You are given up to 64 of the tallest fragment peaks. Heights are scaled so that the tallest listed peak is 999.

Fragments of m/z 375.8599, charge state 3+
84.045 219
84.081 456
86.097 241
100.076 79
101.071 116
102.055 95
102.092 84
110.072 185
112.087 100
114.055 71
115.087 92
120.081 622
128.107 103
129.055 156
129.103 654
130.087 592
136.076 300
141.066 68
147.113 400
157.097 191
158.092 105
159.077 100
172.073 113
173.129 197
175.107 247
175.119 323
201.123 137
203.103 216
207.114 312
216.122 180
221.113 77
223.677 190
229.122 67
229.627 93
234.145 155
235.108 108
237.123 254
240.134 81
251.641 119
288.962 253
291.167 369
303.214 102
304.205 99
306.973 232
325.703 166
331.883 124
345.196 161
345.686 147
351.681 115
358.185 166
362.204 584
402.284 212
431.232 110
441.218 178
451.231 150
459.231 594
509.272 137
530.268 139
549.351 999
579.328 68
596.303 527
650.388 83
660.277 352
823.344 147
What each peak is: 147.113 [y1 +K], 234.145 [y2 +S], 291.167 [y3 +G], 362.204 [y4 +A], 509.272 [y5 +F], 596.303 [y6 +S], 358.185 [b3 +SRN], 459.231 [b4 +T], 530.268 [b5 +A], 129.103 [y1-H2O], 130.087 [y1-NH3], 441.218 [b4-H2O], 221.113 [b4-H2O++], 84.081 [imm(K-NH3)], 112.087 [imm(R-NH3)], 120.081 [imm(F)]
Sequences that fit:
* SRNTASFAGSK (confidence 0.99)
Modified residues: none
Theoretical neutral mass: 1124.5574 Da
Precursor error: +0.4 ppm
Explained intensity: 41%
Cleavages seen: 8 of 10
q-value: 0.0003
Protein: Nuclear localization sequence-binding protein (NSR1, P27476)
Location: 400-410
Organism: Saccharomyces cerevisiae

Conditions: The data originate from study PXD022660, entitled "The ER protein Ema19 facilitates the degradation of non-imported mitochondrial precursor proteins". The study's record names Chlamydomonas reinhardtii and Saccharomyces cerevisiae. Sample details: material: cell lysate; medium: full medium with 2% glucose; extract: GFP-Trap co-immunoprecipitation, on-bead tryptic digest. The enzyme used for digestion was trypsin. Source instrument: Q Exactive HF. Note that fragments of known charge are reported as if singly charged.